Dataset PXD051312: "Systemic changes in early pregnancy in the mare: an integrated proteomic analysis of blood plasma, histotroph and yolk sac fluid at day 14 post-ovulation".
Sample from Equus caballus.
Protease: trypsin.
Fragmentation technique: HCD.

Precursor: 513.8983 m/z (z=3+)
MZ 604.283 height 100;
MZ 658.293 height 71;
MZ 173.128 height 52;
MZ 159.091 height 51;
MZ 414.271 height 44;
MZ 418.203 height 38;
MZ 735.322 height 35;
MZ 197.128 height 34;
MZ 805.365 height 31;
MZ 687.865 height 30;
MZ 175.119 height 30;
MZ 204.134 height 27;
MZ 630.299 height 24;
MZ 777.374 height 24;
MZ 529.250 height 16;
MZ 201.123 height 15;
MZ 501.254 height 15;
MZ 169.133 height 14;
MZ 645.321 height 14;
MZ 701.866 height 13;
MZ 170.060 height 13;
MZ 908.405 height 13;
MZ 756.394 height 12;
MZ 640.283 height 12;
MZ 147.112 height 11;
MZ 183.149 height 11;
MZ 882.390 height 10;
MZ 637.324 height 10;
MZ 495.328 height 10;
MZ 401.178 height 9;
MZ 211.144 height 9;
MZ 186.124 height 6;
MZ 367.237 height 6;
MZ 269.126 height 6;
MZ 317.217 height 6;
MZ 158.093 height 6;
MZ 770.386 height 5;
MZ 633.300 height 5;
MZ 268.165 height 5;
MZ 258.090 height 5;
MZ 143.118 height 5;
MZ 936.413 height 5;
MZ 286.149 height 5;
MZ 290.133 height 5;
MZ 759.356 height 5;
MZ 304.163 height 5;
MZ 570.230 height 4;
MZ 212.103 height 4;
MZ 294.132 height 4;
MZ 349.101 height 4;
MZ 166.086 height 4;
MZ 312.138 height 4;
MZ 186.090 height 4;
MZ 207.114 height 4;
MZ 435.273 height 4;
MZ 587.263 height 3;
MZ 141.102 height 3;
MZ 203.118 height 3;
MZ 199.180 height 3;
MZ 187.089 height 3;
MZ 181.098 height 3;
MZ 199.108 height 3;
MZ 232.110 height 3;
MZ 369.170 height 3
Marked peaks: 175.119 (y1); 304.163 (y2); 418.203 (y3); 604.283 (y4); 735.322 (y5); 882.390 (y6); 286.149 (b2); 529.250 (b4); 658.293 (b5); 805.365 (b6); 158.093 (y1-NH3); 401.178 (y3-NH3); 294.132 (y4-NH3++); 269.126 (b2-NH3); 640.283 (b5-H2O); 501.254 (a4); 630.299 (a5); 159.091 (immonium W)
Likeliest peptide: ERGWEFMWNER - very high, 99%
Modifications: none
Calculated mass: 1538.6725 Da
Matched intensity: 50%
Bonds covered: 8 of 10
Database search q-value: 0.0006
Termini: one end was not made by the enzyme